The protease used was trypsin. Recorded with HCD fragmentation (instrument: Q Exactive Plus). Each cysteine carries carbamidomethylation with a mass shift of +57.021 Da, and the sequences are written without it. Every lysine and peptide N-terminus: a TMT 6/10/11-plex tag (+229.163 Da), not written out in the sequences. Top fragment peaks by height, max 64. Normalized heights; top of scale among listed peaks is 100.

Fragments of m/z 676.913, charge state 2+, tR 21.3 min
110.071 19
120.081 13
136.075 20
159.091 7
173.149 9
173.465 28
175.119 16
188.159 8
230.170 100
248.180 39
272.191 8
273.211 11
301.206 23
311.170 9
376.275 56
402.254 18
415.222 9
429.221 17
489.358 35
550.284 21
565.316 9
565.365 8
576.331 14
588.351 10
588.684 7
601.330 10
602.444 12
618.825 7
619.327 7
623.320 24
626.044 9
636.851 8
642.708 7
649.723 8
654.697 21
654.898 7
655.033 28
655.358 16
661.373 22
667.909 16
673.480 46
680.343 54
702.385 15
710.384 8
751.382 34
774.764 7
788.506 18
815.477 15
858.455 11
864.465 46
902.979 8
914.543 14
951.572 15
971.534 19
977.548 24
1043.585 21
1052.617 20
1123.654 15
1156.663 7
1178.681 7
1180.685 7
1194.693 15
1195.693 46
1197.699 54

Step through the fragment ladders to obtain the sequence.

The 2+ precursor ion, m/z 676.913, has neutral mass 1351.811 Da.

The y ions, taken from the C-terminus, build up from water plus a proton (19.018):
y1 376.275: +357.257 = K(+229.16)
y2 489.358: +113.083 = L/I
y3 602.444: +113.086 = L/I
y4 673.480: +71.036 = A
y5 788.506: +115.026 = D
y6 951.572: +163.066 = Y
y7 1052.617: +101.045 = T
Mass difference, last y ion to MH+: 300.20 = A with the terminal +229.16

b ladder (N-terminus first), start = proton (1.007):
b1 301.206: +300.199 = A with the terminal +229.16
b2 402.254: +101.048 = T
b3 565.316: +163.062 = Y
b4 680.343: +115.027 = D
b5 751.382: +71.039 = A
b6 864.465: +113.083 = L/I
b7 977.548: +113.083 = L/I
Delta (MH+ - H2O - last b): 357.26 = K(+229.16)

Spectrum assigned to ATYDAIIK (calc. 1351.812 Da). Caveat: nothing in these steps tells L from I.

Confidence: 99%
Peak annotations: y1 = 376.275; y2 = 489.358; y3 = 602.444; y4 = 673.480; y5 = 788.506; y6 = 951.572; y7 = 1052.617; b1 = 301.206; b2 = 402.254; b3 = 565.316; b4 = 680.343; b5 = 751.382; b6 = 864.465; b7 = 977.548; a1 = 273.211; p-H2O++ = 667.909; imm. Y = 136.075; whole tag = 230.170